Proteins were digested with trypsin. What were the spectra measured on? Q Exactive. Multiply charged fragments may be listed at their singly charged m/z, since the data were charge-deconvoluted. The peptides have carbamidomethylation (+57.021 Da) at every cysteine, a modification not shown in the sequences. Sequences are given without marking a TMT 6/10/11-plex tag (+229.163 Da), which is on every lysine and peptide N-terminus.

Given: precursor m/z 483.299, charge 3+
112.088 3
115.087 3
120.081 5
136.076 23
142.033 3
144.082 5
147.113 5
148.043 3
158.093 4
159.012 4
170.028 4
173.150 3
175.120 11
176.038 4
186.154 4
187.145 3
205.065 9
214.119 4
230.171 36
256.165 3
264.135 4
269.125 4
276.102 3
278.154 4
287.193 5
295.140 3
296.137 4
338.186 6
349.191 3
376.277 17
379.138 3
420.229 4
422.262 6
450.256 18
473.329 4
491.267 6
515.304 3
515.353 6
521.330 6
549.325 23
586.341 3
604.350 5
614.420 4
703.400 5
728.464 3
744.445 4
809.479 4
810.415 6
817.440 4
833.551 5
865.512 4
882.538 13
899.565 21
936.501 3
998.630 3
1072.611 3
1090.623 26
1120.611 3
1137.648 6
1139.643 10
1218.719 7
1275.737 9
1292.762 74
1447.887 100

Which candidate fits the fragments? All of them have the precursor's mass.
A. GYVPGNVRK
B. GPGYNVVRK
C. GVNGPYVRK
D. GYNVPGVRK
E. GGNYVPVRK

Result: A, GYVPGNVRK. The number of matched b and y ions is 9 for A, 4 for B, 4 for C, 6 for D and 4 for E.

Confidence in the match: confident
Ions assigned:
- precursor, 1447.887
- cleaved tag, 230.171
- b3, 549.325
- immonium Y, 136.076
- y6, 899.565
- b2, 450.256
- y1, 376.277
- y6-NH3, 882.538
- a3, 521.330
- a2, 422.262
- y2-NH3, 515.353
- b5, 703.400
- b1, 287.193
- b6, 817.440
- PGN internal, 269.125
- y3-NH3, 614.420
- y7, 998.630
- immonium R-NH3, 112.088
- b8, 1072.611
- y4-NH3, 728.464